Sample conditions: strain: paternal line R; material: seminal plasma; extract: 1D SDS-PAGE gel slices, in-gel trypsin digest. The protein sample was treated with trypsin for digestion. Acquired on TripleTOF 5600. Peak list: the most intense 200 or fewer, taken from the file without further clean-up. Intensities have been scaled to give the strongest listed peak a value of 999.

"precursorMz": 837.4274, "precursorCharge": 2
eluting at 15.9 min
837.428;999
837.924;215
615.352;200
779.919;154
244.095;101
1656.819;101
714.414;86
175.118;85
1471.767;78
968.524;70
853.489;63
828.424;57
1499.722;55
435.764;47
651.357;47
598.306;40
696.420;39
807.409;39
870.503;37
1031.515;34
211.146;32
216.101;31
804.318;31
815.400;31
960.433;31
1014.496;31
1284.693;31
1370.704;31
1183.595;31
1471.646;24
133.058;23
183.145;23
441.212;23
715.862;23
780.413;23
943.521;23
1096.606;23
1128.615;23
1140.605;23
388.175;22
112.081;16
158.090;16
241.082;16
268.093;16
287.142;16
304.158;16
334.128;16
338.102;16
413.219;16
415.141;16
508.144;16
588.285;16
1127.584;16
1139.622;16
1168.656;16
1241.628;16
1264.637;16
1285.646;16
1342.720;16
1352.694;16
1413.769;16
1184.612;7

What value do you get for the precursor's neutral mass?
(m/z − 1.00728) × 2 = 1672.840 Da.

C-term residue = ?
Arginine [R].

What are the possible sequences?
1) DQETSKDRVPLTER 99%

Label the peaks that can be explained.
837.428 -> parent^2; 837.924 -> parent^2 13C; 615.352 -> y5; 779.919 -> y13^2; 244.095 -> b2; 714.414 -> y6; 175.118 -> y1; 968.524 -> y8-NH3; 853.489 -> y7-NH3; 828.424 -> parent-H2O^2; 1499.722 -> b13; 435.764 -> y7^2; 651.357 -> y11^2; 598.306 -> y5-NH3; 870.503 -> y7; 216.101 -> a2; 960.433 -> b8; 1284.693 -> y11-NH3; 1370.704 -> b12; 1096.606 -> y9-NH3; 388.175 -> y3-NH3; 158.090 -> y1-NH3; 304.158 -> y2; 1352.694 -> b12-H2O

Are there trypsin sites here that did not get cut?
n = 2; after K6 and R8.